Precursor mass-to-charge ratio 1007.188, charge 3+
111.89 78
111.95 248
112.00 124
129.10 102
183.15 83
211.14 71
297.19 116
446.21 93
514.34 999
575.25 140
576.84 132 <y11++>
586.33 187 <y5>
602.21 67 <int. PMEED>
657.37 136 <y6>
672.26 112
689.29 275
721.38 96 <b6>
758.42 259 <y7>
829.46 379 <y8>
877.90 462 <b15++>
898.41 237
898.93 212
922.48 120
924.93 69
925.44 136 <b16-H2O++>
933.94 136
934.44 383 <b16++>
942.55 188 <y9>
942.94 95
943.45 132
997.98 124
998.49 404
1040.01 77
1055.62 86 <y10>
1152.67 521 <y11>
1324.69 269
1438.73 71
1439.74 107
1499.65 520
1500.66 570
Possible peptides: {"YVAIHHPFTSPMEEDLPLLATAPQSVR": "90%"}
Modifications: none
Matched intensity: 35%
Cleavages seen: 9 of 26
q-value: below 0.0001
Measured neutral mass: 3018.542 Da
Order not shown by the fragments: Y1-H6, P7-D15, P23-R27

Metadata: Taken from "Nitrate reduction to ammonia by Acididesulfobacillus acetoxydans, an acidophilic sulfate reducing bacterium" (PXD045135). Species: Acididesulfobacillus acetoxydans. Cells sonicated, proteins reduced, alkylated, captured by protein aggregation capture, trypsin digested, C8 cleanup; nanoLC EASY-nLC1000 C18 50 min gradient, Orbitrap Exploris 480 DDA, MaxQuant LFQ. Recorded for this sample: strain: DSM 29876; material: cells; medium: anoxic basal medium with glycerol and yeast extract; time: mid-exponential phase; treatment: nitrate as electron acceptor (20 mM nitrate). Cleavage enzyme: trypsin. Instrument used: Orbitrap Exploris 480. Fragmentation used: HCD.